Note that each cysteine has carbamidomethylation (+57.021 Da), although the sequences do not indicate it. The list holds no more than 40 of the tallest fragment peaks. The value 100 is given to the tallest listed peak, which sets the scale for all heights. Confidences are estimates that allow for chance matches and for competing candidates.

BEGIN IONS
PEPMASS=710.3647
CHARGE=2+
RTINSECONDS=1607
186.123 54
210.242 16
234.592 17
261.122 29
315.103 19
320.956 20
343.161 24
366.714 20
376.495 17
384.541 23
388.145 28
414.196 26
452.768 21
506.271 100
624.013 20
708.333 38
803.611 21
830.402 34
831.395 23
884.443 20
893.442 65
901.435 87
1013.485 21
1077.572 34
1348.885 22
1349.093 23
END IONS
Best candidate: NVEALGKSDPYAR
Confidence: fairly confident
Alternative assignments: none found
PTMs: none
Bonds covered: 5 of 12
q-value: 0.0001
From protein: Putative lipid-binding protein (CTHT_0056130, G0SC68)
Interpreted peaks: 506.271 (y4), 708.333 (y6 +SD), 893.442 (y8 +GK), 1077.572 (y10 +AL), 343.161 (b3 +NVE), 414.196 (b4 +A), 186.123 (a2), 261.122 (int(PY))

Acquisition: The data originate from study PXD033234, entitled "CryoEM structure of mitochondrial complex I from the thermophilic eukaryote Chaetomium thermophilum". Species sampled: Thermochaetoides thermophila. The sample: material: purified mitochondrial complex I. Cleaved with trypsin. MS instrument: Orbitrap Fusion Lumos | fragmentation: HCD.